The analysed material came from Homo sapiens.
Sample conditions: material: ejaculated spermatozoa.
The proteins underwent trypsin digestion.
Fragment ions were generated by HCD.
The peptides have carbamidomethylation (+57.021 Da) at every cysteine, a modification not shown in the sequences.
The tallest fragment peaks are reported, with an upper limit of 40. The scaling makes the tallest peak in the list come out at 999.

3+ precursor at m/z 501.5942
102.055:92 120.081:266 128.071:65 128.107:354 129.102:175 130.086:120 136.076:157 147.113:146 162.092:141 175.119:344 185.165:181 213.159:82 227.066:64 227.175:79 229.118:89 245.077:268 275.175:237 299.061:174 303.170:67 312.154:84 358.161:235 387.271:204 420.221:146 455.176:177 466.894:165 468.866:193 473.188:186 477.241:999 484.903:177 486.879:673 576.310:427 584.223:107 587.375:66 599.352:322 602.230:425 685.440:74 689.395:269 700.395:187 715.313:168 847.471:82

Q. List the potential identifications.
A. (+42.01)-SDIDEIVLVGGSTR
Conf.: secure

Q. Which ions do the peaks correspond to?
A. y1 (175.119), y4 (420.221), y5 (477.241), y6 (576.310), y7 (689.395), b2 (245.077), b3 (358.161), b4 (473.188), b5 (602.230), b6 (715.313), b2-H2O (227.066), b4-H2O (455.176), b5-H2O (584.223), a1 (102.055), int. IV-CO (185.165), int. IV (213.159), int. DI (229.118)